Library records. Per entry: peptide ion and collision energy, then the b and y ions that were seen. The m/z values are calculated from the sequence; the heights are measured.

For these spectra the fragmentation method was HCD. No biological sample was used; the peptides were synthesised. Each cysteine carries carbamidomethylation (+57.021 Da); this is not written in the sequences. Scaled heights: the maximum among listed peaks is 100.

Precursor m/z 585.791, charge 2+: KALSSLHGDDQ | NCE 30
[147.076,77%] = y1+
[200.139,26%] = b2+
[262.103,40%] = y2+
[313.223,25%] = b3+
[369.219,5%] = b7++
[397.730,6%] = b8++
[400.255,5%] = b4+
[434.152,19%] = y4+
[455.243,27%] = b9++
[512.757,100%] = b10++
[571.211,49%] = y5+
[600.372,22%] = b6+
[684.295,14%] = y6+
[737.430,38%] = b7+
[771.327,20%] = y7+
[794.452,9%] = b8+
[858.359,56%] = y8+
[909.479,10%] = b9+
[971.443,77%] = y9+
[1024.506,27%] = b10+
[1042.480,69%] = y10+

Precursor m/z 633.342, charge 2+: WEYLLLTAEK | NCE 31
[147.113,7%] = y1+
[276.155,8%] = y2+
[316.129,78%] = b2+
[347.193,17%] = y3+
[448.240,36%] = y4+
[479.193,19%] = b3+
[561.324,37%] = y5+
[592.277,4%] = b4+
[674.408,48%] = y6+
[705.361,2%] = b5+
[787.492,47%] = y7+
[950.556,100%] = y8+
[1079.598,38%] = y9+
[1119.572,2%] = b9+

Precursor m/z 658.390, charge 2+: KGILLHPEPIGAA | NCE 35
[161.092,14%] = y2+
[186.124,5%] = b2+
[218.114,8%] = y3+
[299.208,10%] = b3+
[331.198,5%] = y4+
[331.721,6%] = b6++
[380.247,3%] = b7++
[412.292,15%] = b4+
[428.250,52%] = y5+
[444.769,67%] = b8++
[493.295,42%] = b9++
[525.376,18%] = b5+
[549.837,7%] = b10++
[557.293,3%] = y6+
[578.348,10%] = b11++
[613.866,4%] = b12++
[654.346,12%] = y7+
[662.435,100%] = b6+
[759.488,3%] = b7+
[791.405,4%] = y8+
[888.530,48%] = b8+
[904.489,2%] = y9+
[985.583,2%] = b9+
[1017.573,3%] = y10+
[1098.667,7%] = b10+
[1130.657,1%] = y11+
[1155.688,6%] = b11+
[1187.678,3%] = y12+

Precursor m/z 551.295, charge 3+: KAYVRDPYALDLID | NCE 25
[134.045,12%] = y1+
[247.129,6%] = y2+
[532.780,2%] = b9++
[589.322,3%] = b10++
[646.835,41%] = b11++
[703.377,100%] = b12++
[759.919,14%] = b13++

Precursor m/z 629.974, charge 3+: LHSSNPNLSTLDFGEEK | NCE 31
[147.113,14%] = y1+
[203.103,2%] = y3++
[251.150,44%] = b2+
[270.132,1%] = b5++
[276.155,18%] = y2+
[318.659,11%] = b6++
[338.182,9%] = b3+
[375.680,25%] = b7++
[405.198,8%] = y3+
[419.203,2%] = y7++
[425.214,3%] = b4+
[432.222,16%] = b8++
[462.219,25%] = y4+
[475.738,2%] = b9++
[539.257,100%] = b5+
[609.288,51%] = y5+
[636.310,6%] = b6+
[675.333,3%] = y12++
[724.315,60%] = y6+
[750.353,66%] = b7+
[819.386,2%] = y15++
[837.399,38%] = y7+
[863.437,10%] = b8+
[938.447,47%] = y8+
[950.469,3%] = b9+
[1025.479,63%] = y9+
[1051.517,2%] = b10+
[1138.563,10%] = y10+

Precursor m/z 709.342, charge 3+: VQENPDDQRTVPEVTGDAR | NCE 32
[175.119,7%] = y1+
[228.134,53%] = b2+
[246.156,100%] = y2+
[357.177,14%] = b3+
[361.183,1%] = y3+
[418.204,3%] = y4+
[422.712,12%] = y8++
[471.220,4%] = b4+
[519.252,10%] = y5+
[592.271,2%] = b10++
[600.820,2%] = y11++
[618.321,16%] = y6+
[664.849,73%] = y12++
[722.363,23%] = y13++
[747.363,6%] = y7+
[779.876,6%] = y14++
[828.403,78%] = y15++
[844.416,58%] = y8+
[885.424,43%] = y16++
[940.935,20%] = b17++
[943.484,3%] = y9+
[949.946,88%] = y17++
[1013.975,6%] = y18++
[1044.532,6%] = y10+
[1183.534,2%] = b10+
[1282.602,4%] = b11+

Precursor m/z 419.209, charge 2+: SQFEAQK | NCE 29
[147.113,14%] = y1+
[216.098,50%] = b2+
[275.171,11%] = y2+
[346.208,33%] = y3+
[363.166,3%] = b3+
[475.251,20%] = y4+
[622.320,100%] = y5+
[750.378,1%] = y6+